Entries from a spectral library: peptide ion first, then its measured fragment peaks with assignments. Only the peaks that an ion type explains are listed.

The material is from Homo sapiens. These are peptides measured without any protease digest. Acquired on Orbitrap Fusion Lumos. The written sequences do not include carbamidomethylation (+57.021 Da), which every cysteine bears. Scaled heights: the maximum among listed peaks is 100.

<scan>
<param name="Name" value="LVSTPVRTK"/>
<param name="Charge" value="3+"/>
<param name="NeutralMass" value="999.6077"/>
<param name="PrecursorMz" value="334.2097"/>
<mzs>116.070 129.102 130.086 159.112 161.092 169.097 169.133 185.164 187.108 189.087 197.128 213.159 291.688 342.212 351.217 353.228 404.261 454.275 485.316 486.301 503.328 582.371 583.355 600.381 701.428 788.460</mzs>
<intensities>7.6 4.3 1.3 2.1 7.6 1.4 2.5 13.9 1.3 3.7 1.2 1.5 2.2 3.6 1.5 2.9 5.1 1.6 1.6 1.9 15.3 1.7 4.5 100.0 3.8 10.8</intensities>
<assignment>"y2-NH3++" "y1-H2O" "y1-NH3" "internal VS-CO" "internal ST-CO" "internal VS-H2O" "internal PV-CO" "a2" "internal VS" "internal ST" "internal PV" "b2" "y5-H2O++" "y6-H2O++" "y6++" "internal PVR" "y3" "internal TPVR" "y4-H2O" "y4-NH3" "y4" "y5-H2O" "y5-NH3" "y5" "y6" "y7"</assignment>
</scan>
Probability correct: 99%